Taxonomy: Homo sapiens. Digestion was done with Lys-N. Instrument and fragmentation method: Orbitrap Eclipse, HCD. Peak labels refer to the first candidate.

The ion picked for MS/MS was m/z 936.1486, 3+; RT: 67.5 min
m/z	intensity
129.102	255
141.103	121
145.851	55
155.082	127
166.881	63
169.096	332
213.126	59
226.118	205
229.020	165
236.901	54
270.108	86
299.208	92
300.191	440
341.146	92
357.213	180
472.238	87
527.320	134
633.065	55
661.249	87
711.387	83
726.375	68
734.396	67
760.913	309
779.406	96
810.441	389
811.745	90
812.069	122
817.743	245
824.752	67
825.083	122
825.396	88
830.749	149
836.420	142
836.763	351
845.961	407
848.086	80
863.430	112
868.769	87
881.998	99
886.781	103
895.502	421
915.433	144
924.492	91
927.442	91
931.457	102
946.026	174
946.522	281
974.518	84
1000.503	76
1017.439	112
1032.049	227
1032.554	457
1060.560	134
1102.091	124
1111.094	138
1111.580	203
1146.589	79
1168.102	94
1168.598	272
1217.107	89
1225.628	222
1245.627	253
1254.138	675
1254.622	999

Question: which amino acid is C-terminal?
L/I, that is, leucine or isoleucine.

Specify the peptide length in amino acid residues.
Residues: 28.

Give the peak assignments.
300.191: y3 +PAL | 357.213: y4 +G | 472.238: y5 +D | 1017.439: y11 | 1254.622: y25 2+ | 299.208: b3 +KGI | 527.320: b5 +ID | 711.387: b13 2+ | 760.913: b14 2+ +V | 810.441: b15 2+ +V | 845.961: b16 2+ +A | 895.502: b17 2+ +V | 946.026: b18 2+ +T | 974.518: b19 2+ +G | 1032.049: b20 2+ +D | 1060.560: b21 2+ +G | 1111.094: b22 2+ +T | 1168.102: b23 2+ +N | 1225.628: b24 2+ +D | 1254.138: b25 2+ +G | 169.096: b2-NH3 | 141.103: b3-H2O 2+ | 1102.091: b22-H2O 2+ | 1217.107: b24-NH3 2+ | 1245.627: b25-NH3 2+ | 155.082: internal GP | 226.118: internal GPA | 270.108: internal DGP | 341.146: internal DGPA | 946.522: b18 2+ isotope | 1032.554: b20 2+ isotope

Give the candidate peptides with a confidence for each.
  KGIIDSTVGEHRQVVAVTGDGTNDGPAL	almost certain, 99%

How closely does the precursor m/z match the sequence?
The deviation from the calculated m/z of 936.1492 is -0.6 ppm.